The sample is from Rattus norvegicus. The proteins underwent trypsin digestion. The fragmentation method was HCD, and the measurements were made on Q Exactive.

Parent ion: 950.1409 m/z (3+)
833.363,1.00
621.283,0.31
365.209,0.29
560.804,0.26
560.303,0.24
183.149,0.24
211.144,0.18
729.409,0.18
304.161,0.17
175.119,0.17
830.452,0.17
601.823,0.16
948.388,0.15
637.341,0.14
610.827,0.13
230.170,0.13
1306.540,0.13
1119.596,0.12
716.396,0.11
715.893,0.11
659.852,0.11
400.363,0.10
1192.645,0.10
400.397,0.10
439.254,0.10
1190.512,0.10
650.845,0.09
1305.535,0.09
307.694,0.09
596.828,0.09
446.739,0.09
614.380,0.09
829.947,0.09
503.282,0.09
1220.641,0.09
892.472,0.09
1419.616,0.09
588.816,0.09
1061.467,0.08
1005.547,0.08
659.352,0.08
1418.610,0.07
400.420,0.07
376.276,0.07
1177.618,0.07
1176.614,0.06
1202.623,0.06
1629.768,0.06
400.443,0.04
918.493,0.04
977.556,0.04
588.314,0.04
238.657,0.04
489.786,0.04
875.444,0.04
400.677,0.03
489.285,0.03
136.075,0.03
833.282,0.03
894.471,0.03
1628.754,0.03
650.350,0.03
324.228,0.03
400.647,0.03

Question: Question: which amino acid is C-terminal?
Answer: R = arginine.

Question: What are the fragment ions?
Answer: y1 +R at 175.119 | y2 +E at 304.161 | y5 +STE at 621.283 | y7 +PD at 833.363 | y8 +D at 948.388 | y9 +I at 1061.467 | y10 +E at 1190.512 | y11 +D at 1305.535 | y12 +L at 1418.610 | y14 +PL at 1628.754 | b3 +[TMT6plex]-RLD at 614.380 | b3^2 at 307.694 | b4 +D at 729.409 | b4^2 at 365.209 | b5 +Y at 892.472 | b5^2 at 446.739 | b6 +L at 1005.547 | b6^2 at 503.282 | b7 +N at 1119.596 | b7^2 at 560.303 | b8 +T at 1220.641 | b8^2 at 610.827 | b9^2 +P at 659.352 | b10^2 +L at 715.893 | b12^2 +LD at 829.947 | b13^2 +E at 894.471 | b5-17 at 875.444 | b8-18 at 1202.623 | b8-18^2 at 601.823 | b9-18^2 at 650.350 | b9-17^2 at 650.845 | a6 at 977.556 | a8 at 1192.645 | internal PL-28 at 183.149 | internal PL at 211.144 | internal PLL at 324.228 | internal PLLD at 439.254 | immonium Y at 136.075 | whole tag at 230.170 | b7^2 13C at 560.804 | b9^2 13C at 659.852 | b10^2 13C at 716.396 | b12^2 13C at 830.452 | y11 13C at 1306.540 | y12 13C at 1419.616 | y14 13C at 1629.768

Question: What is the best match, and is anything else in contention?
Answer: [TMT6plex]-RLDDYLNTPLLDEIDPDSTEER, 99%

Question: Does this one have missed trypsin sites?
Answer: 1 (after R1).

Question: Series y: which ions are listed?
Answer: y1, y2, y5, y7, y8, y9, y10, y11, y12 and y14.

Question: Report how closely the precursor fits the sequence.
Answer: The computed m/z is 950.1398; the error is therefore +1.1 ppm.

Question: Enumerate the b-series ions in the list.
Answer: b3, b4, b5, b6, b7, b8, b9, b10, b12 and b13.